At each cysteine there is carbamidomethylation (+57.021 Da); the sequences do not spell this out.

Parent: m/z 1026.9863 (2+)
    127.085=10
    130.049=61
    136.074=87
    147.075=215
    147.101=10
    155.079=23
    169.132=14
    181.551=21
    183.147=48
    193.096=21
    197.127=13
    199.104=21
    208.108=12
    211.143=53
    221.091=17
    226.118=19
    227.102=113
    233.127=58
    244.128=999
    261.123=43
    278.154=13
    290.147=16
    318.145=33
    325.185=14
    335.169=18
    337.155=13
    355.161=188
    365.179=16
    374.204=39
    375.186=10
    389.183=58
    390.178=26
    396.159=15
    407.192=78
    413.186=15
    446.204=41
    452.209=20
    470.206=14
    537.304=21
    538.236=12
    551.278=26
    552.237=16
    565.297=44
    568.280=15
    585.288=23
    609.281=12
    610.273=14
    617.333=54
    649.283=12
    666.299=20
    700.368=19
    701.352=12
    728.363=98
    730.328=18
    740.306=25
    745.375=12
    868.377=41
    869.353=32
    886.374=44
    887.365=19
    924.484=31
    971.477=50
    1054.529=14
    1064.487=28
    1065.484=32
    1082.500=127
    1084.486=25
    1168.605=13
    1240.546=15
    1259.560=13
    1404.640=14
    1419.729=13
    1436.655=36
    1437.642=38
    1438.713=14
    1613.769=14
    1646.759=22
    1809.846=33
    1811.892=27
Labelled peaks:
147.075 y1 +Q
244.128 y2 +P
407.192 y3 +Y
617.333 y5 +PL
745.375 y6 +Q
971.477 y8 +PE
221.091 b2 +GY
886.374 b8
1082.500 b10 +PV
1436.655 b13 +PEQ
1646.759 b15 +PL
1809.846 b16 +Y
130.049 y1-NH3
226.118 y2-H2O
227.102 y2-NH3
389.183 y3-H2O
728.363 y6-NH3
740.306 b7-H2O
868.377 b8-H2O
869.353 b8-NH3
1064.487 b10-H2O
1065.484 b10-NH3
193.096 a2
127.085 int(GP-CO)
155.079 int(GP)
169.132 int(PV-CO)
183.147 int(PL-CO)
197.127 int(PV)
211.143 int(PL)
233.127 int(PY-CO)
261.123 int(PY)
318.145 int(YGP)
325.185 int(QPV)
355.161 int(PEQ)
374.204 int(PLY)
446.204 int(GPYQ)
452.209 int(PEQP)
551.278 int(PVPEQ)
565.297 int(PEQPL)
136.074 imm. Y
Proposed peptide: GYGYGPYQPVPEQPLYPQ (90%)
Mods: none
Error: -2.4 ppm
Intensity explained: 82%
Backbone bonds with an ion: 8 of 17
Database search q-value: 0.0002
Organism: Homo sapiens
Neutral mass: 2051.958 Da
Stretches of unproven order: G1-Y2, G3-Q8, P9-V10, P11-E12, P14-L15

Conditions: Origin (species): Homo sapiens. The peptides under study were measured in the absence of a protease digestion step. The measurements used Orbitrap Eclipse as the mass spectrometer and HCD for fragmentation.